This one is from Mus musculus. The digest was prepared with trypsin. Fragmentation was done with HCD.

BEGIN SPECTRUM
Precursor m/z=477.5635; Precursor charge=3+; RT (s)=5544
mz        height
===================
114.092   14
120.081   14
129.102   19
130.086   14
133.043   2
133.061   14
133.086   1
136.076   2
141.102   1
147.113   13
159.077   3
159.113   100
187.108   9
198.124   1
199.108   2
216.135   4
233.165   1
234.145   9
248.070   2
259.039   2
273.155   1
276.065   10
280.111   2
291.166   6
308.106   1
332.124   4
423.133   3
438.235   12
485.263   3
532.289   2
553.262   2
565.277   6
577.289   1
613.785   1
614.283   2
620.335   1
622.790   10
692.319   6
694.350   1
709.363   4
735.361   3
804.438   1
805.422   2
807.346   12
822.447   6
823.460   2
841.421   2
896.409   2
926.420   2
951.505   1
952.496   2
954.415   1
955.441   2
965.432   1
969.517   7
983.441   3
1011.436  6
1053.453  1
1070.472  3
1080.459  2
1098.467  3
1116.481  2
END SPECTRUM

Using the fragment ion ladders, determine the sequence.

Neutral mass 1429.669 Da (precursor m/z 477.5635, 3+).

The y ions, taken from the C-terminus, build up from water plus a proton (19.018):
y1 147.113: +128.095 = K
y2 234.145: +87.032 = S
y3 291.166: +57.021 = G
y4 438.235: +147.069 = F
y5 553.262: +115.027 = D
y6 709.363: +156.101 = R
y7 822.447: +113.084 = L/I
y8 969.517: +147.070 = F
Subtracting the last y ion from MH+: 461.16 = a gap, not read here

That gives <461.16>FLRDFGSK; these steps do not settle the rest. L = Leu or Ile.

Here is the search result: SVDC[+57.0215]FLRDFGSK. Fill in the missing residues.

- SVDC[+57.0215]: calculated 461.158, observed 461.16
Calculated mass 1429.666 Da; observed 1429.669 Da.

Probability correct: 99%
Peak labels: 120.081: imm. F, 129.102: y1-H2O, 130.086: y1-NH3, 133.043: imm. C(cam), 147.113: y1, 159.113: a2, 187.108: b2, 216.135: y2-H2O, 234.145: y2, 248.070: int. DC[+57.0215]-CO, 273.155: y3-H2O, 276.065: int. DC[+57.0215], 280.111: int. C[+57.0215]F-CO, 291.166: y3, 308.106: int. C[+57.0215]F, 423.133: int. DC[+57.0215]F, 438.235: y4, 485.263: y8++, 532.289: int. FLRD, 553.262: y5, 565.277: y9++, 577.289: int. C[+57.0215]FLR, 613.785: y10-H2O++, 614.283: y10-NH3++, 622.790: y10++, 709.363: y6, 804.438: y7-H2O, 805.422: y7-NH3, 822.447: y7, 951.505: y8-H2O, 952.496: y8-NH3, 969.517: y8